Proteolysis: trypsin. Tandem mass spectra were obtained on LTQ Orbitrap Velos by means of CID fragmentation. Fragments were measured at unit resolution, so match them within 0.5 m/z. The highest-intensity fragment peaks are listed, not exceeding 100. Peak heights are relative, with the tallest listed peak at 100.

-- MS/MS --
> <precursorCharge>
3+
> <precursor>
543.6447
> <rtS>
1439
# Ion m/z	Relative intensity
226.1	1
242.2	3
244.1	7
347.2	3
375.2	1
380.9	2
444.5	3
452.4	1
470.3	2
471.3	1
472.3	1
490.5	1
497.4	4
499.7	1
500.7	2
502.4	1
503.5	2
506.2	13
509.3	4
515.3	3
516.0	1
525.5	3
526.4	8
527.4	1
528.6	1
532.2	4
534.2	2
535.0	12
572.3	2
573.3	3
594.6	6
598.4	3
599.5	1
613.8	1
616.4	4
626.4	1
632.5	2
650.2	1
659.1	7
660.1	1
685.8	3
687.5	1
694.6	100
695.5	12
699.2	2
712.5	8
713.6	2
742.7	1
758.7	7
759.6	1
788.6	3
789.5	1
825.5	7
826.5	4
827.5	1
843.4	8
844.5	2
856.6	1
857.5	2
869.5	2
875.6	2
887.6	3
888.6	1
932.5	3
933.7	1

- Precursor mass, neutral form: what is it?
  1627.912 Da = 3 × (m/z − 1.00728).

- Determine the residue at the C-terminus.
  Lysine, written K.

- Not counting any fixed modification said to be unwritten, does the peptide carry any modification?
  Nope.

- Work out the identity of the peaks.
  y6+ = 632.5, y8+ = 875.6, y11++ = 594.6, y12++ = 659.1, y13++ = 694.6, y14+++ = 506.2, b2+ = 242.2

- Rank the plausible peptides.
  LKAELAQDKEVAVSK
Match confidence: 99%

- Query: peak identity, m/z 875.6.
  Peak at m/z 875.6, assigned y8+: the last 8 residues (DKEVAVSK), charge 1+.

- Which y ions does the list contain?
  y6, y8, y11, y12, y13 and y14.

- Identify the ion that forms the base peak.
  That peak, m/z 694.6, is y13++: the last 13 residues (AELAQDKEVAVSK), charge 2+.

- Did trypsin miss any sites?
  After K2 and K9; 2 in total.